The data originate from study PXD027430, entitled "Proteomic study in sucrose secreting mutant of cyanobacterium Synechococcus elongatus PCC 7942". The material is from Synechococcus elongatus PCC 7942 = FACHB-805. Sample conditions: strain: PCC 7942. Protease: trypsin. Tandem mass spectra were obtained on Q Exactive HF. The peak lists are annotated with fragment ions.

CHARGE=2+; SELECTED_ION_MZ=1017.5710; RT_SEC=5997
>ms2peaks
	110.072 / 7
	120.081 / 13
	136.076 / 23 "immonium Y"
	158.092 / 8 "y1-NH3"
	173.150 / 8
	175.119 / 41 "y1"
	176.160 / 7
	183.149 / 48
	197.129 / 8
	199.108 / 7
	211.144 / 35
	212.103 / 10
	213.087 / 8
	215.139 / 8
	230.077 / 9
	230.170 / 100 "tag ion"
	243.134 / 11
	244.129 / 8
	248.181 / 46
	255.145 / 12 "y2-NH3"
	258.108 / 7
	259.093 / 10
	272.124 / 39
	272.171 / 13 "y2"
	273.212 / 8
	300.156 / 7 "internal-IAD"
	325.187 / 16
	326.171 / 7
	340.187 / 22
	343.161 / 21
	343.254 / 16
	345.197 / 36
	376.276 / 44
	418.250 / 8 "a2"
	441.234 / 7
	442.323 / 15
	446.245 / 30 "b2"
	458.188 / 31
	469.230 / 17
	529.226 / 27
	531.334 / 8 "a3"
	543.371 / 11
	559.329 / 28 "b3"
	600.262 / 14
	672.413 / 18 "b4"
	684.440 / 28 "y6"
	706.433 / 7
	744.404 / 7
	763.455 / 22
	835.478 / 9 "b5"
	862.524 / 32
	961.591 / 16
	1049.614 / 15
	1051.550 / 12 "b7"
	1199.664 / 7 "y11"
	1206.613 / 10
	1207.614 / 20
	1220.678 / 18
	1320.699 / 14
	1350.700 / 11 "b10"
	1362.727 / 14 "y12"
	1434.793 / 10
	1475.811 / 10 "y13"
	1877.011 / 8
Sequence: (+229.16)-SEIIYSEIADLVSIPR, probability 99%
Mods: a TMT 6/10/11-plex tag on the N-terminus; Chemical formula: C89[13C]4H153N20[15N]O29; Calculated monoisotopic mass: 2033.1248 Da; Error: +1.3 ppm; Intensity explained: 34%; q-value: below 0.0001; Taxon: Synechococcus elongatus; Measured neutral mass: 2033.127 Da; Order not shown by the fragments: S1-E2, S6-E7, I8-D10, L11-I14